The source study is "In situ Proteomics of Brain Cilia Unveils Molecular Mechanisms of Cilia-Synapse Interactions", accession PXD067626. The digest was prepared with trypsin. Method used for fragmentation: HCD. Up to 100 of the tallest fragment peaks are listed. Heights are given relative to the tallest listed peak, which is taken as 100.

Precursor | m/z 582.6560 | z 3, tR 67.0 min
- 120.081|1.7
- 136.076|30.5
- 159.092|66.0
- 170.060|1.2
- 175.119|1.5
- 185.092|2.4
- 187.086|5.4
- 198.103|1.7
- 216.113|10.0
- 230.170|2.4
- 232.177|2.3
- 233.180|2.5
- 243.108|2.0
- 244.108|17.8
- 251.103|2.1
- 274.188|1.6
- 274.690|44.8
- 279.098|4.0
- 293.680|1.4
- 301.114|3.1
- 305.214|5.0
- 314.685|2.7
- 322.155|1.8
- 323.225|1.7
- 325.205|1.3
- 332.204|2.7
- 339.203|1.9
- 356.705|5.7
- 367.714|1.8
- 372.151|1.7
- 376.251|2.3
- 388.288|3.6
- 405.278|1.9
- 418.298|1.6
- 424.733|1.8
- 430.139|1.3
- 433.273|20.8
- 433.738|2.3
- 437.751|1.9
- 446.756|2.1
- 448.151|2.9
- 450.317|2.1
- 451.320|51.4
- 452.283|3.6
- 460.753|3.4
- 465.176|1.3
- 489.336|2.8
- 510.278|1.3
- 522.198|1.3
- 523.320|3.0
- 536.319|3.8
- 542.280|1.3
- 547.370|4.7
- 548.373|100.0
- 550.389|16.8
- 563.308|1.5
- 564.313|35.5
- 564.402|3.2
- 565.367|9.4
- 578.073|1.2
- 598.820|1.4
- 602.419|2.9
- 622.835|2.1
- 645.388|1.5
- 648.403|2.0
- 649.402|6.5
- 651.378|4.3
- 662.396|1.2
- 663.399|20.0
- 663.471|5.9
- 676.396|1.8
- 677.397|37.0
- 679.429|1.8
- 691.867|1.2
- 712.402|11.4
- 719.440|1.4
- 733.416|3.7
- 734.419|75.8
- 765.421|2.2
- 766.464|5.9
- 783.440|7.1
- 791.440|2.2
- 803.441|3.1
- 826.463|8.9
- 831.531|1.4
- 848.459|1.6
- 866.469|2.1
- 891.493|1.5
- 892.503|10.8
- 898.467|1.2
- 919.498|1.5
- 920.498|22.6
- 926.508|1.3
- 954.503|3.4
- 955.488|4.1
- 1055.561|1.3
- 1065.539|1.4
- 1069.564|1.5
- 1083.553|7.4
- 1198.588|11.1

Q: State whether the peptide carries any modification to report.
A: Modified: yes (a TMTpro tag on the N-terminus and a TMTpro tag on K9).

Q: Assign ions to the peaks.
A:
y2	548.37
b4	734.42
Imm-W	159.09
y1	451.32
y2 2+	274.69
b3	677.40
b2	564.31
Imm-Y	136.08
b5	920.50
b1	433.27
y3	663.40
int. GW	244.11
b7	1198.59
a5	892.50
int. GW-CO	216.11
y4	826.46
b6	1083.55
a3	649.40
cleaved tag	305.21
int. YD	279.10
a2	536.32
y3 2+	332.20
int. YD-CO	251.10
a1	405.28
y6	1069.56
y3-H2O	645.39
int. WYD	465.18
int. GWYD	522.20
a6	1055.56

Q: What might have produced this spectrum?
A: [TMTpro]-QMIGWYDPK[TMTpro] - secure

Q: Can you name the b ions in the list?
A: b1, b2, b3, b4, b5, b6 and b7.

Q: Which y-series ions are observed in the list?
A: y1, y2, y3, y4 and y6.

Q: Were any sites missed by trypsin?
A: Missed sites: 0.

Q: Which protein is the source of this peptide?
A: Arginine--tRNA ligase, cytoplasmic (Rars1, Q9D0I9), residues 424 to 432.